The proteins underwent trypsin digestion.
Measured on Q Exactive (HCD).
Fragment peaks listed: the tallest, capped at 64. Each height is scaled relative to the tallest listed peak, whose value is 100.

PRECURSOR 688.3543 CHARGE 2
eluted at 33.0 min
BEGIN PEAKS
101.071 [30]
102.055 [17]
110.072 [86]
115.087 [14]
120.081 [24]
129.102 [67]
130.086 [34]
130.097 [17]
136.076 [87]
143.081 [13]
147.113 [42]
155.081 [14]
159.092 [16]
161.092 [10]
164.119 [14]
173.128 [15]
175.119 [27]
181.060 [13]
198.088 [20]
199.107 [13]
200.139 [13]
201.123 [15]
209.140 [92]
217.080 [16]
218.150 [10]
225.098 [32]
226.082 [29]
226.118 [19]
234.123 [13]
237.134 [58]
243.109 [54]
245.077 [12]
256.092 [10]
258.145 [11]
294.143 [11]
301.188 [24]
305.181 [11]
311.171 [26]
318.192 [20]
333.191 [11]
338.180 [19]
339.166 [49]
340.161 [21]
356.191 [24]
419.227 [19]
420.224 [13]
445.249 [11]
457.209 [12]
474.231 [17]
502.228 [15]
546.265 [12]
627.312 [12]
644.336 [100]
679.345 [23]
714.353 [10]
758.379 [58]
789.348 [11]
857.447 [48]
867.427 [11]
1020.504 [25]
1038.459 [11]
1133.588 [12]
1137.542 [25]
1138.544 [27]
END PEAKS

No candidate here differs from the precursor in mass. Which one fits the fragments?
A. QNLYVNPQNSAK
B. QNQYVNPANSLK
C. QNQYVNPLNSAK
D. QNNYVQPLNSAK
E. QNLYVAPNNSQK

Option: A; peptide: QNLYVNPQNSAK.

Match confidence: 0.99
Identified fragments:
- 644.336: y6
- 136.076: imm. Y
- 129.102: y1-H2O
- 758.379: y7
- 243.109: b2
- 339.166: b3-NH3
- 857.447: y8
- 147.113: y1
- 130.086: y1-NH3
- 225.098: b2-H2O
- 101.071: a1
- 226.082: b2-NH3
- 311.171: VNP internal
- 1020.504: y9
- 356.191: b3
- 679.345: precursor-H2O++
- 340.161: NPQ internal
- 226.118: PQ internal
- 338.180: b3-H2O
- 419.227: y4
- 474.231: YVNP internal
- 502.228: b4-NH3
- 201.123: y2-NH3
- 200.139: y2-H2O
- 420.224: y8-H2O++
- 1133.588: y10
- 627.312: y6-NH3
- 305.181: y3
- 714.353: b6-H2O
- 218.150: y2